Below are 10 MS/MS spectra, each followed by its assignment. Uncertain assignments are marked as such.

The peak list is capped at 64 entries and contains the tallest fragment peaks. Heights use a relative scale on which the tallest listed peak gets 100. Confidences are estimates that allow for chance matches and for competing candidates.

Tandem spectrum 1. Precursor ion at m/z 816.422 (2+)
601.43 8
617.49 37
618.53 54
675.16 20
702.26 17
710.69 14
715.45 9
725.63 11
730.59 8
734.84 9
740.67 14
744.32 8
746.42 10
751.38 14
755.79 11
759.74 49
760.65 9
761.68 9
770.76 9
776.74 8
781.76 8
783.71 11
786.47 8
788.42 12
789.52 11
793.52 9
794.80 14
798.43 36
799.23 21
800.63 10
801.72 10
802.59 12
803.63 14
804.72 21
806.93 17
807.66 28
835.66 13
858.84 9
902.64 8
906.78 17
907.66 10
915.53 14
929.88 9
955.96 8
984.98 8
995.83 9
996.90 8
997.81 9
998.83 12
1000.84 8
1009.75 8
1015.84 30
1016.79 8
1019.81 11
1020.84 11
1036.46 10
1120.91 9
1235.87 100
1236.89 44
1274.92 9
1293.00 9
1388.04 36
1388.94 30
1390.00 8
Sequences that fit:
1. LPQGTDIASLFEDPK via the M+1 peak, probable, 95%
Bonds covered: 7 of 14
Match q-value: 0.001
Observed mass: 1630.829 Da (M+1 peak)
Matched peaks: y7 = 835.66; y8 = 906.78; y9 = 1019.81; y11 = 1235.87; y11^2 = 618.53; y12 = 1293.00; y14^2 = 759.74; b7 = 725.63; b13 = 1388.04; y5-H2O = 617.49; y6-H2O = 730.59; y8+i = 907.66; y11+i = 1236.89; b13+i = 1388.94

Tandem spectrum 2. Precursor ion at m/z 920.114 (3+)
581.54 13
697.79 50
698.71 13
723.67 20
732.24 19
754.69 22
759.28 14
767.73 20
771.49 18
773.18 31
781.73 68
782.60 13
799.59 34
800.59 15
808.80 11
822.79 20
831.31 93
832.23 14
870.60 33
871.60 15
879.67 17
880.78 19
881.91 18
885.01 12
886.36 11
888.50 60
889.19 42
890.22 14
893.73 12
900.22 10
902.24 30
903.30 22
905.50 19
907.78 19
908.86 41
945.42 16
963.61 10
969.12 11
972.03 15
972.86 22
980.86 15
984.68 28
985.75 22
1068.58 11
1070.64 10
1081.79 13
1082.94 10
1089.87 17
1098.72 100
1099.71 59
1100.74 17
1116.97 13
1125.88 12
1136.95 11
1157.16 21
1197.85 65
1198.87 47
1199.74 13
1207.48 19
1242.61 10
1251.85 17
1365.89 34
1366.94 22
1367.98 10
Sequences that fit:
1. GPLENLFDHLDNPVVNNAW[+31.9898]AYATR, probable, 90%
Bonds covered: 9 of 23
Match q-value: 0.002
Observed mass: 2757.320 Da
Matched peaks: y5 = 581.54; y6 = 799.59; y7 = 870.60; y8 = 984.68; y9 = 1098.72; y10 = 1197.85; y12^2 = 697.79; y13^2 = 754.69; b11 = 1251.85; b12 = 1365.89; b13^2 = 732.24; b14^2 = 781.73; b15^2 = 831.31; b17^2 = 945.42; b18^2 = 980.86; b19^2 = 1089.87; y6+i = 800.59; y7+i = 871.60; y8+i = 985.75; y9+i = 1099.71; y10+i = 1198.87; b12+i = 1366.94

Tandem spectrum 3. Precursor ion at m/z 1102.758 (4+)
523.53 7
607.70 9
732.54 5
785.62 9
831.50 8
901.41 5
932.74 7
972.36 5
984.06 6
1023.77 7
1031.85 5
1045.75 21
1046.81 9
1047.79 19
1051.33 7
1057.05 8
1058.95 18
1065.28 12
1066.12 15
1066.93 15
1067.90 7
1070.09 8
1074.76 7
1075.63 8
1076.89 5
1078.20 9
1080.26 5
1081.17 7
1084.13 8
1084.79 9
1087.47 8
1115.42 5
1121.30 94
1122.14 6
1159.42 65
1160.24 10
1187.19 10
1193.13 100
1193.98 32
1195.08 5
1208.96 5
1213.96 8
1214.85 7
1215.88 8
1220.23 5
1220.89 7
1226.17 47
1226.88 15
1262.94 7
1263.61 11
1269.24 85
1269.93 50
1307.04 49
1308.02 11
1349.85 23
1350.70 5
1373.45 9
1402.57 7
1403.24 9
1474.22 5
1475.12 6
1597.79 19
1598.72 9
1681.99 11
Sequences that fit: not identified
Observed mass: 4407.003 Da

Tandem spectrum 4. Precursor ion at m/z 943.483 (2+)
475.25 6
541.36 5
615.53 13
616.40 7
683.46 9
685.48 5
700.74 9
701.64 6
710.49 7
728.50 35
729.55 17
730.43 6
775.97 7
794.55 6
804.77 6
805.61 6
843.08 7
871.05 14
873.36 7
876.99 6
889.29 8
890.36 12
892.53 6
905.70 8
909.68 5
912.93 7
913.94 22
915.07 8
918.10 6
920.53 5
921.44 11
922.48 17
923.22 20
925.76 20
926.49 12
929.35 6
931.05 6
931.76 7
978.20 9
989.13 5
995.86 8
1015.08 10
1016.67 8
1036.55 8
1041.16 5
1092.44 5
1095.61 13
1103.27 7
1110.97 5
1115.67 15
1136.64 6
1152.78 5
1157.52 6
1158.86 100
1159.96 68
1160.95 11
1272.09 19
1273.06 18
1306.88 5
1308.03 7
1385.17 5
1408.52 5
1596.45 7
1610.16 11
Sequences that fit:
1. N[+0.9840]GAEEILPLGPLTEFER, uncertain, 55%
2. other, uncertain, 45%
Observed mass: 1884.951 Da
Matched peaks: y6 = 794.55; y10 = 1158.86; y11 = 1272.09; y12 = 1385.17; b6 = 615.53; b7 = 728.50; b10 = 995.86; b13 = 1306.88; y8-NH3 = 931.76; b7-H2O = 710.49; a7 = 700.74; b7+i = 729.55; y10+i = 1159.96; y11+i = 1273.06

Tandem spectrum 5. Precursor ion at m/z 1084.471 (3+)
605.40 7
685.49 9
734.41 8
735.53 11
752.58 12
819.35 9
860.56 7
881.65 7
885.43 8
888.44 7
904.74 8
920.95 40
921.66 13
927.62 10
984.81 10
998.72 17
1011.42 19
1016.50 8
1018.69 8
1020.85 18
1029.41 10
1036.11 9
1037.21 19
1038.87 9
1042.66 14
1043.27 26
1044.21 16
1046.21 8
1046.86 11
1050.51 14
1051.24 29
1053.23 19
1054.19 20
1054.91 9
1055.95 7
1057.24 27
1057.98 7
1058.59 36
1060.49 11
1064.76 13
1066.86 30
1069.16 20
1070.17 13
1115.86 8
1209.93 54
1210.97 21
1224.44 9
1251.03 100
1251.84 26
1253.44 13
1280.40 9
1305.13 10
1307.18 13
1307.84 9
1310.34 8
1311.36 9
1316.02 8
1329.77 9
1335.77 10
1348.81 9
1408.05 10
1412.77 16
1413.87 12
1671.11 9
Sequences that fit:
1. M[+15.9949]YQGAGGAPGDMPM[+31.9898]PGAGAGGYPGAGGGGAGAGAGAGPK, outside chance, 30%
2. M[+15.9949]YQGAGGAPGDM[+31.9898]PMPGAGAGGYPGAGGGGAGAGAGAGPK, outside chance, 5%
3. other, favoured, 65%
The site of the modification is ambiguous.
Observed mass: 3250.391 Da
Matched peaks for the first candidate: y9 = 685.49; y13 = 927.62; y17 = 1209.93; y17^2 = 605.40; y27^2 = 1050.51; y28^2 = 1115.86; y31^2 = 1251.03; b10-H2O = 888.44; y17+i = 1210.97

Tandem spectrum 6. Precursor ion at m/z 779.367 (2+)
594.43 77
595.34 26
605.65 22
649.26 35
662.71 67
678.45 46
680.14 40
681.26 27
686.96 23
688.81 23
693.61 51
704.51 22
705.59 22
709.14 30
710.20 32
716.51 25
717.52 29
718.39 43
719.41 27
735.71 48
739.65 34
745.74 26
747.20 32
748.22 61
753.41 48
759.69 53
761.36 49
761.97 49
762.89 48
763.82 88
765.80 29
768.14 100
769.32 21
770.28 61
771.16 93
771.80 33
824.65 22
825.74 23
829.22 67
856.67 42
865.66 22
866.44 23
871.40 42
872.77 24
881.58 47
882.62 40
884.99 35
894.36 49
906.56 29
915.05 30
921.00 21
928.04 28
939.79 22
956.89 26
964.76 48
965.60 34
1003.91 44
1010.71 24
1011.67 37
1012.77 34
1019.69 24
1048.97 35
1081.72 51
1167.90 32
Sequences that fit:
1. SFLEAGM[+15.9949]IVGGW[+31.9898]DK, probable, 85%
2. other, outside chance, 15%
Bonds covered: 6 of 13
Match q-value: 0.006
Observed mass: 1556.719 Da
Matched peaks: y5 = 594.43; y6 = 693.61; y9 = 1010.71; y10 = 1081.72; y12^2 = 662.71; b6 = 605.65; b8 = 865.66; b9 = 964.76; y5+i = 595.34; b9+i = 965.60

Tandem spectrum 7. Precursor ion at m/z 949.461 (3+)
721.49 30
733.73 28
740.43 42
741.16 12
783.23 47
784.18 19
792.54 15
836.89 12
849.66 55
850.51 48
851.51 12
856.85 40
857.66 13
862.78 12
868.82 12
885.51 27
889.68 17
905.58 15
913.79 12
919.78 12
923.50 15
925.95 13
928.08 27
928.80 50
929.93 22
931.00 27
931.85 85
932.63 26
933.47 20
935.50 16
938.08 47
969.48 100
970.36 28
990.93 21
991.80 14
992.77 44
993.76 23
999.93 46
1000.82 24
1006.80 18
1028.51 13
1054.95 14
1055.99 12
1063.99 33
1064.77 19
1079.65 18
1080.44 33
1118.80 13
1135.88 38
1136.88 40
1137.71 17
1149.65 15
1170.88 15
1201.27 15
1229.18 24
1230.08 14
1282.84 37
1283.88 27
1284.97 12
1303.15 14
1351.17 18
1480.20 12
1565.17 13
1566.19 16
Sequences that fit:
1. SGVFGQIFRPDNFVFGQTGAGNNW[+31.9898]AK, outside chance, 35%
2. other, favoured, 65%
Observed mass: 2845.361 Da
Matched peaks: y6 = 721.49; y7 = 792.54; y8 = 849.66; y11 = 1135.88; y12 = 1282.84; y17^2 = 928.08; y19^2 = 1079.65; y23^3 = 868.82; b9 = 992.77; b13^2 = 733.73; b14 = 1565.17; b14^2 = 783.23; b15^2 = 856.85; b18^2 = 999.93; b20^2 = 1063.99; y11-NH3 = 1118.80; b18-H2O^2 = 990.93; b20-H2O^2 = 1054.95; b9+i = 993.76; y12+i = 1283.88; b14+i = 1566.19

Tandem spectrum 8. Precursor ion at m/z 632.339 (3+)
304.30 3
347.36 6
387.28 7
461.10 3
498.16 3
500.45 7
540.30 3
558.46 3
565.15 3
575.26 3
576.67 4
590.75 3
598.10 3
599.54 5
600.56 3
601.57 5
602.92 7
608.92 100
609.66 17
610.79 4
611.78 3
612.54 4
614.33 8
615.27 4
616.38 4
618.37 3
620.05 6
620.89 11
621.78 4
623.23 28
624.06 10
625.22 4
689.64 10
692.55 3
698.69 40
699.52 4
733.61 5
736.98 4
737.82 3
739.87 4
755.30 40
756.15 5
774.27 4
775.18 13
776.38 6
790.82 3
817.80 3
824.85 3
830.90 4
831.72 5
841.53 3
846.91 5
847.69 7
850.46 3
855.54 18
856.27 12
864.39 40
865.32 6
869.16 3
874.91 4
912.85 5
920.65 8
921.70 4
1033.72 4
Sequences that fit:
1. APW[+31.9898]LEPLRGPNGLDLSK, probable, 90%
Bonds covered: 5 of 16
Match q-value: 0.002
From protein: Photosystem II CP43 reaction center protein (psbC, C7B2K3)
Observed mass: 1893.995 Da
Matched peaks: y3 = 347.36; y13^2 = 698.69; y14^2 = 755.30; y15^2 = 864.39; y16^3 = 608.92; b3 = 387.28; b4 = 500.45; b14^2 = 775.18; y6-H2O = 614.33; y13-H2O^2 = 689.64; y6-H2O+i = 615.27

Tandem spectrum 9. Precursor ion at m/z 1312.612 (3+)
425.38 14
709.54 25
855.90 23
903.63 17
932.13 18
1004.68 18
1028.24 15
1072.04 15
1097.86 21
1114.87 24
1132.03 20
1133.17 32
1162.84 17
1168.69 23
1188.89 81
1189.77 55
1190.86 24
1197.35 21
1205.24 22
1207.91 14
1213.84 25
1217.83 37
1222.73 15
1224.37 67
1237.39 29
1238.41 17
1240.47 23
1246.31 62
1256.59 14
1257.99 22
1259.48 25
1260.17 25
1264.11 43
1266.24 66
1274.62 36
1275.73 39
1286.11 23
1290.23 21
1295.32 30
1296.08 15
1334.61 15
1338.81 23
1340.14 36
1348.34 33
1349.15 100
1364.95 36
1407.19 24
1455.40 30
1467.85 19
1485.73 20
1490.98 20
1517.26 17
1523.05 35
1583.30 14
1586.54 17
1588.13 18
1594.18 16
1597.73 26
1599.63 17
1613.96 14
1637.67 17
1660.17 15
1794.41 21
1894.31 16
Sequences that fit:
1. M[+15.9949]TPQPGVPAEEAGAAVAAESSTGTWTTVW[+31.9898]TDGLTNLDR, outside chance, 25%
2. M[+15.9949]TPQPGVPAEEAGAAVAAESSTGTW[+31.9898]TTVWTDGLTNLDR, outside chance, 10%
3. other, favoured, 65%
The site of the modification is ambiguous.
Observed mass: 3934.814 Da
Matched peaks for the first candidate: y8 = 903.63; y9 = 1004.68; y10 = 1222.73; y19^2 = 1072.04; y22^2 = 1207.91; b12 = 1224.37; b26^2 = 1257.99; b30^2 = 1517.26; b33^2 = 1660.17; b14-H2O = 1334.61; b20-H2O^2 = 932.13; b32-H2O^2 = 1594.18

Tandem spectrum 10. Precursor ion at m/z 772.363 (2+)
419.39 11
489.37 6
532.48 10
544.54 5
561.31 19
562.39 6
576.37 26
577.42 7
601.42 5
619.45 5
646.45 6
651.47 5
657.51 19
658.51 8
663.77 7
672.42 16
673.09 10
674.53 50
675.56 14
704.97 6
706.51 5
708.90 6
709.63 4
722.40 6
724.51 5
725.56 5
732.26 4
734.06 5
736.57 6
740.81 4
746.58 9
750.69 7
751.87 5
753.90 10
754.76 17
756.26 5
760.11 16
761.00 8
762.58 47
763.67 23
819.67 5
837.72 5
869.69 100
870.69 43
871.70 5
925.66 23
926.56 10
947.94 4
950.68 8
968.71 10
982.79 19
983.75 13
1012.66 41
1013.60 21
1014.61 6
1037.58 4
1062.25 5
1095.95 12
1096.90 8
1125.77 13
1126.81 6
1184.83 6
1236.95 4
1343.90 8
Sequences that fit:
1. SIW[+31.9898]LSYWSQADR, probable, 90%
Bonds covered: 7 of 11
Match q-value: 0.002
Observed mass: 1542.711 Da
Matched peaks: y4 = 489.37; y5 = 576.37; y6 = 762.58; y7 = 925.66; y8 = 1012.66; y9 = 1125.77; y10 = 1343.90; y10^2 = 672.42; b3 = 419.39; b4 = 532.48; b5 = 619.45; b7 = 968.71; b5-H2O = 601.42; b7-H2O = 950.68; b8-H2O = 1037.58; y5+i = 577.42; y7+i = 926.56; y8+i = 1013.60; y9+i = 1126.81

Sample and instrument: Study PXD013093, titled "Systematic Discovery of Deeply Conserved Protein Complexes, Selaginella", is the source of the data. The specimen is from Selaginella moellendorffii. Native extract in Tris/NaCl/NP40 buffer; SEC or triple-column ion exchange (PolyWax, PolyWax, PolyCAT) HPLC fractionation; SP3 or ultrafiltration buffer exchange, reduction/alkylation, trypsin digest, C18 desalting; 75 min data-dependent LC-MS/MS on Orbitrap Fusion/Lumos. Digested with trypsin. Instrument | Orbitrap Fusion Lumos. MS2 resolution: low (0.5 m/z tolerance).